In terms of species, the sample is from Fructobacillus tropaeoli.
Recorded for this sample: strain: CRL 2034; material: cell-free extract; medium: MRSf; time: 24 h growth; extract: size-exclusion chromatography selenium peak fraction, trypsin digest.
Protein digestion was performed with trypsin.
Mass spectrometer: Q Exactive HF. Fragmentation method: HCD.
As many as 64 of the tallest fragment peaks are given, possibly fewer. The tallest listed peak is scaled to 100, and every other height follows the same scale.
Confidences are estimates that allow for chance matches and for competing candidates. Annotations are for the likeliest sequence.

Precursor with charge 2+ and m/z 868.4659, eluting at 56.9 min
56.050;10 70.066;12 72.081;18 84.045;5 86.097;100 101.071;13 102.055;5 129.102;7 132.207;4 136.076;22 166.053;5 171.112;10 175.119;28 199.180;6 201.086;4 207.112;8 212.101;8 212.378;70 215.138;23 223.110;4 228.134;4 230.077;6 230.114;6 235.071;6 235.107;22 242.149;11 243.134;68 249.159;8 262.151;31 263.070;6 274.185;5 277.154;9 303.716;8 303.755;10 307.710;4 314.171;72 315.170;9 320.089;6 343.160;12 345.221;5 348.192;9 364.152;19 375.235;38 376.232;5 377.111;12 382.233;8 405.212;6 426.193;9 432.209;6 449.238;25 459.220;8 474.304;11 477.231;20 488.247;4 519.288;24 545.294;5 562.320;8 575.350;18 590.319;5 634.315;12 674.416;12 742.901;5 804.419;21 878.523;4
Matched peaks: 86.097 imm. L/I | 314.171 b3 | 243.134 b2 | 175.119 y1 | 449.238 a4 | 519.288 y5 | 215.138 a2 | 136.076 imm. Y | 235.107 internal-AY | 804.419 y8 | 477.231 b4 | 364.152 internal-EAY | 72.081 imm. V | 101.071 imm. Q | 634.315 y6 | 242.149 internal-LQ | 348.192 internal-AYL | 277.154 internal-YL | 249.159 internal-YL-CO | 207.112 internal-AY-CO | 562.320 a5 | 459.220 b4-H2O | 212.101 internal-QT-H2O | 230.114 internal-QT | 405.212 internal-YLQ | 590.319 b5 | 84.045 imm. E-H2O | 345.221 y3 | 274.185 y2 | 102.055 imm. E | 201.086 internal-EA
Peptide candidates:
#1 LEAYLQTIGLDSSAVR, very strong
Monoisotopic mass: 1734.9152 Da; Error: +1.2 ppm; Bond coverage: 10 of 15; Protein match: Phenylalanine--tRNA ligase beta subunit (pheT, A0A3F3H4E8); Taxon: Fructobacillus tropaeoli; Observed mass: 1734.917 Da; Order taken from the database: L1-E2, Q6-I8, G9-L10
Further peaks fit a co-eluting peptide: LGGDM(ox)SFSSYVTVISR, charge 2, m/z 867.92; its peaks: 171.112 b2 | 228.134 b3 | 262.151 y2 | 343.160 b4 | 375.235 y3 | 474.304 y4 | 575.350 y5 | 674.416 y6